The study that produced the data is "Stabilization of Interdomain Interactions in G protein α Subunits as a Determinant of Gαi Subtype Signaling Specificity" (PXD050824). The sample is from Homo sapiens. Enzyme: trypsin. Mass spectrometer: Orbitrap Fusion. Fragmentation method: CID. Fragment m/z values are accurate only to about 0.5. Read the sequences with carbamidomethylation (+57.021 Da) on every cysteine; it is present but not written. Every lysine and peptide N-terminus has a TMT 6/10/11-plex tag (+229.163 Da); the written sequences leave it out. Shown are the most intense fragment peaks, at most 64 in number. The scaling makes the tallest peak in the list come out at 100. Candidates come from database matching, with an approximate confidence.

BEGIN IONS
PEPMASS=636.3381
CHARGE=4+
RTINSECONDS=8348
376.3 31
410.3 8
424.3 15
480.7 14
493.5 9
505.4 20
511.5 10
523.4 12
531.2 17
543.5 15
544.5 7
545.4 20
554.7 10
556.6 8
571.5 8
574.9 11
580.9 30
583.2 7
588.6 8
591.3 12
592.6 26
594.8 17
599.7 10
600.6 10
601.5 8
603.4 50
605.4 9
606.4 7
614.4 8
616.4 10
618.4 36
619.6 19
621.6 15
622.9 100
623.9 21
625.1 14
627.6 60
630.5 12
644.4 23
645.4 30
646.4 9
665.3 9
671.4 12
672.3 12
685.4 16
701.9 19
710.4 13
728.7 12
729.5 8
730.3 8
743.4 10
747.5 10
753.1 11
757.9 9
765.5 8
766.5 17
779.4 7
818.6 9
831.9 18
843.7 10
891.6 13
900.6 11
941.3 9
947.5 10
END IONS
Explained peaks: 531.2 = y4, 644.4 = y5, 743.4 = y6, 779.4 = y13^2+, 843.7 = y14^2+, 616.4 = b3, 900.6 = b13^2+
Match: EQELQQTLQQEQSVLDQLR
Estimated confidence: highly likely, 90%
Could also be: none close
Formula: C104[13C]4H181N30[15N]O39; Precursor error: -0.2 ppm; Backbone bonds with an ion: 6 of 18; Protein's organism: Homo sapiens; Measured neutral mass: 2541.323 Da